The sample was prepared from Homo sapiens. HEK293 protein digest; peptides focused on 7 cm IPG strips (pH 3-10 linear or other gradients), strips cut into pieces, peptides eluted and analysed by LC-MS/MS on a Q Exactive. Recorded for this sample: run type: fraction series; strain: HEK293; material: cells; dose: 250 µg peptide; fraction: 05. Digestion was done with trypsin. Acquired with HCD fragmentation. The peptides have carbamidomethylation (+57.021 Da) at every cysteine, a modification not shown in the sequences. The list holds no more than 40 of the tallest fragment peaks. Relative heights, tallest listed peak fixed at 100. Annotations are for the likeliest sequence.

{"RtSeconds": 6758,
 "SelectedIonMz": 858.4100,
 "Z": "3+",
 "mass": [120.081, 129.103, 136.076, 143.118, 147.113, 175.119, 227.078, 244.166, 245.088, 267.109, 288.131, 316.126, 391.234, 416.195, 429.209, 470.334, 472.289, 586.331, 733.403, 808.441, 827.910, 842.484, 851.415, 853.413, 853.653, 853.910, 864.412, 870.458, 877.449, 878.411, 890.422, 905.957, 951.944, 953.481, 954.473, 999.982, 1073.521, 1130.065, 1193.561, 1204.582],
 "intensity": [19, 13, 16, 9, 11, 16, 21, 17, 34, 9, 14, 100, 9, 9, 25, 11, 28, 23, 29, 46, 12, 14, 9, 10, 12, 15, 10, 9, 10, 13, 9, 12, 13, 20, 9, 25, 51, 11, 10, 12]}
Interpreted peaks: 147.113 [y1 +K], 244.166 [y2 +P], 391.234 [y3 +F], 953.481 [y8], 1204.582 [y11 +GGH], 827.910 [y15(2+)], 877.449 [y16(2+) +V], 905.957 [y17(2+) +G], 999.982 [y19(2+) +GM], 1073.521 [y20(2+) +F], 1130.065 [y21(2+) +I], 129.103 [y1-H2O], 120.081 [imm F]
Proposed sequence: (ac)-SNAIFGMGVLAEHGGHPAQEHFPK (0.90)
Mods: acetylation on the N-terminus
Chemical formula: C115H169N33O33S
Calculated monoisotopic mass: 2572.2281 Da
Precursor error: -7.7 ppm
Protein's organism: Homo sapiens
Measured neutral mass: 2572.208 Da
Residues the ladder does not order: S1-A3, G6-M7, L10-H13, G14-H16, P17-H21